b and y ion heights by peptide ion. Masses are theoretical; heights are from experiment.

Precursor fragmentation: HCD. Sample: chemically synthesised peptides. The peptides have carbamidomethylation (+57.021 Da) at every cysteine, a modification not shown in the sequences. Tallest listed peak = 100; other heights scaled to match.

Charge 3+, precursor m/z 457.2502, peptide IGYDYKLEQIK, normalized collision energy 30
147.113  18 y1 / 171.113  7 b2 / 260.197  10 y2 / 379.742  5 y6++ / 388.255  4 y3 / 449.203  4 b4 / 461.274  23 y7++ / 517.298  11 y4 / 518.787  15 y8++ / 600.319  17 y9++ /
628.830  100 y10++ / 630.382  30 y5 / 740.361  4 b6 / 758.477  13 y6 / 921.540  8 y7 / 1036.567  12 y8 / 1110.547  3 b9

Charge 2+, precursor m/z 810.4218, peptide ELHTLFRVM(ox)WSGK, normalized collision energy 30
147.113  20 y1 / 204.134  30 y2 / 291.166  40 y3 / 362.178  20 y6++ / 380.193  60 b3 / 477.246  20 y4 / 481.241  30 b4 / 594.325  30 b5 / 620.829  20 y10++ / 689.358  100 y11++ /
708.858  10 b11++ / 737.369  20 b12++ / 745.900  20 y12++ / 879.451  20 y7 / 897.494  10 b7 / 996.562  20 b8 / 1026.519  30 y8 / 1139.603  20 y9 / 1143.598  20 b9 / 1240.651  50 y10

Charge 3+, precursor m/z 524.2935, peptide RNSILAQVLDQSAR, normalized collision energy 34
175.119  11 y1 / 236.137  4 b4++ / 246.156  4 y2 / 271.151  1 b2 / 292.679  10 b5++ / 328.198  24 b6++ / 333.188  13 y3 / 345.182  5 y6++ / 358.183  8 b3 / 392.227  6 b7++ /
441.761  4 b8++ / 461.247  51 y4 / 471.267  44 b4 / 576.274  88 y5 / 584.352  75 b5 / 655.389  46 b6 / 689.358  100 y6 / 783.447  77 b7 / 788.426  40 y7 / 882.516  19 b8 /
916.485  7 y8 / 987.522  4 y9

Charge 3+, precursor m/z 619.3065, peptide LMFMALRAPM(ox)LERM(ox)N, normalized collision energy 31
133.061  3 y1 / 245.132  39 b2 / 392.200  12 b3 / 436.197  2 y3 / 461.710  2 y7++ / 575.279  5 y9++ / 631.821  16 y10++ / 667.339  57 y11++ / 678.324  1 y5 / 732.860  51 y12++ /
806.394  100 y13++ / 871.914  14 y14++ / 922.412  2 y7 / 934.500  3 b8 / 993.449  1 y8

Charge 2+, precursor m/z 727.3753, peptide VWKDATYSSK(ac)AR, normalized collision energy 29
175.119  4 y1 / 246.156  3 y2 / 286.155  26 b2 / 414.250  2 b3 / 416.262  2 y3 / 503.294  6 y4 / 529.277  14 b4 / 584.801  100 y10++ / 590.326  18 y5 / 600.314  6 b5 /
677.841  33 y11++ / 701.362  3 b6 / 753.389  29 y6 / 854.437  35 y7 / 864.425  1 b7 / 925.474  46 y8 / 1040.501  100 y9 / 1168.596  50 y10 / 1354.675  1 y11

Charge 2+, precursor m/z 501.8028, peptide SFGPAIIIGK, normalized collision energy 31
147.113  5 y1 / 204.134  13 y2 / 235.108  30 b2 / 292.129  11 b3 / 317.218  17 y3 / 356.242  40 y7++ / 384.753  11 y8++ / 430.302  18 y4 / 543.386  12 y5 / 573.303  2 b6 /
614.424  17 y6 / 686.387  2 b7 / 711.476  26 y7 / 768.498  100 y8 / 799.471  2 b8

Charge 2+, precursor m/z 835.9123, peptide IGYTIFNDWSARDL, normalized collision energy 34
171.113  11 b2 / 334.176  14 b3 / 403.230  9 y3 / 435.224  20 b4 / 474.267  10 y4 / 548.308  2 b5 / 561.299  24 y5 / 747.378  55 y6 / 862.405  20 y7 / 976.448  44 y8 /
1123.517  100 y9 / 1236.601  30 y10 / 1337.648  25 y11 / 1500.712  4 y12 / 1557.733  11 y13

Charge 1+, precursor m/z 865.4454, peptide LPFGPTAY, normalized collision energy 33
182.081  9 y1 / 211.144  46 b2 / 253.118  8 y2 / 354.166  10 y3 / 358.213  6 b3 / 415.234  39 b4 / 451.219  82 y4 / 508.240  62 y5 / 613.334  16 b6 / 655.309  14 y6 /
684.372  30 b7 / 752.361  100 y7

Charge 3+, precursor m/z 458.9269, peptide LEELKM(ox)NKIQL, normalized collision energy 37
132.102  26 y1 / 243.134  100 b2 / 260.160  21 y2 / 372.177  17 b3 / 373.245  5 y3 / 445.760  13 y7++ / 501.340  5 y4 / 501.768  6 b8++ / 502.302  6 y8++ / 558.310  2 b9++ /
566.823  1 y9++ / 613.356  5 b5 / 615.382  7 y5 / 622.339  2 b10++ / 631.345  15 y10++ / 760.391  8 b6 / 762.418  9 y6 / 890.513  6 y7 / 1002.529  3 b8

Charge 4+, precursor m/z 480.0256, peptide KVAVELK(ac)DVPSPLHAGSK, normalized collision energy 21
298.500  8 y9+++ / 299.208  1 b3 / 331.522  2 y10+++ / 355.203  6 y7++ / 398.276  6 b4 / 398.719  2 y8++ / 405.758  9 b7++ / 426.566  9 y12+++ / 447.246  100 y9++ / 463.271  10 b8++ /
464.261  7 y13+++ / 496.780  10 y10++ / 512.805  4 b9++ / 527.319  9 b5 / 554.293  22 y11++ / 563.977  2 y16+++ / 639.346  8 y12++ / 640.403  7 b6 / 695.888  1 y13++ / 709.399  11 y7 /
796.431  3 y8 / 810.508  4 b7 / 893.484  7 y9 / 925.535  14 b8 / 1024.604  2 b9

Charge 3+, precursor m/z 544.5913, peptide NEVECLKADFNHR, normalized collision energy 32
175.119  19 y1 / 244.093  33 b2 / 287.148  5 y4++ / 312.178  3 y2 / 343.161  8 b3 / 426.221  9 y3 / 444.228  12 y7++ / 500.770  13 y8++ / 573.289  21 y4 / 580.785  45 y9++ /
645.306  80 y10++ / 688.316  22 y5 / 694.841  100 y11++ / 759.353  66 y6 / 887.448  28 y7 / 1000.532  12 y8

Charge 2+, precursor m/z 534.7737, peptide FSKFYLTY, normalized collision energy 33
182.081  100 y1 / 235.108  18 b2 / 283.129  44 y2 / 363.203  7 b3 / 510.271  10 b4 / 673.334  19 b5 / 786.419  18 b6 / 834.440  9 y6 / 887.466  10 b7 / 921.472  9 y7

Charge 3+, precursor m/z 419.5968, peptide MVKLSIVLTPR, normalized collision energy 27
175.119  10 y1 / 231.116  4 b2 / 243.655  3 y4++ / 272.172  25 y2 / 293.190  1 y5++ / 373.219  47 y3 / 472.295  4 b4 / 486.303  100 y4 / 513.837  6 y9++ / 559.327  12 b5 /
563.371  3 y10++ / 585.372  30 y5 / 672.411  29 b6 / 771.480  10 b7 / 785.488  5 y7 / 898.572  5 y8